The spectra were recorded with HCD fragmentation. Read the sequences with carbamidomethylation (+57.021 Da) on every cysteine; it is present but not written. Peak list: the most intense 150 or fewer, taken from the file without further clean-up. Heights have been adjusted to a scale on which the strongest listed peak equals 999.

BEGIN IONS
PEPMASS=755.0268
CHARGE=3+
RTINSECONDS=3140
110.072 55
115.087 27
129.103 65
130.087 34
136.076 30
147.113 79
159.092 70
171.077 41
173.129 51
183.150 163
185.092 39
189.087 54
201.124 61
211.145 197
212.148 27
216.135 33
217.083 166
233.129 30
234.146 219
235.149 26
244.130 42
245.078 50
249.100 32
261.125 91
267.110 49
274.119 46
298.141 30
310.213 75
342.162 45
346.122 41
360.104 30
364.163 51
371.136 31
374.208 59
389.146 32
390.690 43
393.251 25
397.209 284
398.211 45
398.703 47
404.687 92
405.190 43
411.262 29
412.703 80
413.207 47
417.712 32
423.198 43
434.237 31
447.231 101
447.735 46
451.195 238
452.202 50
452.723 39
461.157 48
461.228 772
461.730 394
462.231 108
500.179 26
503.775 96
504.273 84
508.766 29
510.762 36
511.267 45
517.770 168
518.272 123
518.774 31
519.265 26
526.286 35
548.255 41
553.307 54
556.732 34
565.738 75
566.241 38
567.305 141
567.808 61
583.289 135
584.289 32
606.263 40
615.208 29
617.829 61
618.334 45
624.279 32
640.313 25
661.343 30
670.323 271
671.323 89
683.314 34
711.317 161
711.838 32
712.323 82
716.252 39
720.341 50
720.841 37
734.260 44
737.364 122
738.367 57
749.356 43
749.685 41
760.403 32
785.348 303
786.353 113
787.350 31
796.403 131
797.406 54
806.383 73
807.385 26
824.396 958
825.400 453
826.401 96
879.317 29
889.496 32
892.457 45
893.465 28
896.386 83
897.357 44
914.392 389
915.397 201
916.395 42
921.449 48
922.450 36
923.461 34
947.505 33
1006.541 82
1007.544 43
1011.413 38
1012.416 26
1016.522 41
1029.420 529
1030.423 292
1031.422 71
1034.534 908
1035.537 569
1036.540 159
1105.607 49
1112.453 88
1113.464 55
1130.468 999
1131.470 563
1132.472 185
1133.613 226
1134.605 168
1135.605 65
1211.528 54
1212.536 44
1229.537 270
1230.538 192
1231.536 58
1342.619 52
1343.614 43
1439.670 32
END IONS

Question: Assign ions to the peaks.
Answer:
- 1130.468: y9
- 824.396: b7
- 1034.534: b9
- 461.228: b8++
- 1035.537: b9 iso1
- 1131.470: y9 iso1
- 1029.420: y8
- 825.400: b7 iso1
- 461.730: b8++ iso1
- 914.392: y7
- 785.348: y6
- 1030.423: y8 iso1
- 397.209: y3
- 670.323: y5
- 1229.537: y10
- 451.195: b4
- 1133.613: b10
- 234.146: y2
- 915.397: y7 iso1
- 211.145: int(LP)
- 1230.538: y10 iso1
- 1132.472: y9 iso2
- 517.770: b9++
- 217.083: int(TD)
- 183.150: int(LP-CO)
- 711.317: b6
- 1036.540: b9 iso2
- 567.305: b10++
- 583.289: y4
- 796.403: a7
- 518.272: b9++ iso1
- 737.364: int(PEHPYL)
- 786.353: y6 iso1
- 462.231: b8++ iso2
- 826.401: b7 iso2
- 261.125: int(PY)
- 671.323: y5 iso1
- 1112.453: y9-H2O
- 896.386: y7-H2O
- 712.323: b6 iso1
- 1006.541: a9
- 412.703: b7++
- 147.113: y1
- 565.738: y9++
- 310.213: int(PLV)
- 806.383: b7-H2O
- 1031.422: y8 iso2
- 159.092: Imm-W
- 129.103: y1-H2O
- 617.829: b11++
- 567.808: b10++ iso1
- 201.124: int(VT)
- 374.208: int(PYL)
- 1231.536: y10 iso2
- 738.367: int(PEHPYL) iso1
- 1113.464: y9-H2O iso1
- 110.072: Imm-H
- 189.087: int(TD-CO)
- 797.406: a7 iso1
- 1211.528: y10-H2O
- 1342.619: y11
- 173.129: int(VT-CO)
- 364.163: int(PEH)
- 245.078: int(DE)
- 720.341: y12++
- 452.202: b4 iso1
- 1105.607: a10
- 267.110: int(EH)
- 921.449: b8
- 413.207: b7++ iso1
- 274.119: int(SW)
- 511.267: int(HPYL)
- 398.211: y3 iso1
- 618.334: b11++ iso1
- 1212.536: y10-H2O iso1
- 897.357: y7-NH3
- 1007.544: a9 iso1
- 423.198: a4
- 749.356: parent-NH3+++
- 1343.614: y11 iso1
- 916.395: y7 iso2
- 749.685: parent-NH3+++ iso1
- 1016.522: b9-H2O
- 606.263: y10-H2O++
- 185.092: b2
- 1011.413: y8-H2O
- 566.241: y9++ iso1
- 720.841: y12++ iso1
- 922.450: b8 iso1
- 526.286: int(PLVTD)
- 923.461: b8 iso2
- 683.314: a6
- 130.087: y1-NH3
- 556.732: y9-H2O++
- 216.135: y2-H2O
- 624.279: int(PEHPY)
- 249.100: int(EH-H2O)
- 1439.670: y12
- 389.146: int(DSW)
- 584.289: y4 iso1
- 787.350: y6 iso2
- 518.774: b9++ iso2
- 371.136: int(DSW-H2O)
- 360.104: int(DED)
- 233.129: int(PY-CO)
- 136.076: Imm-Y
- 508.766: b9-H2O++
- 411.262: int(PLVT)
- 212.148: int(LP) iso1
- 807.385: b7-H2O iso1
- 235.149: y2 iso1
- 1012.416: y8-H2O iso1

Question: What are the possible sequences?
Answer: SPEHPYLPLVTDEDSWYSK
Match confidence: confident
Could also be: n/a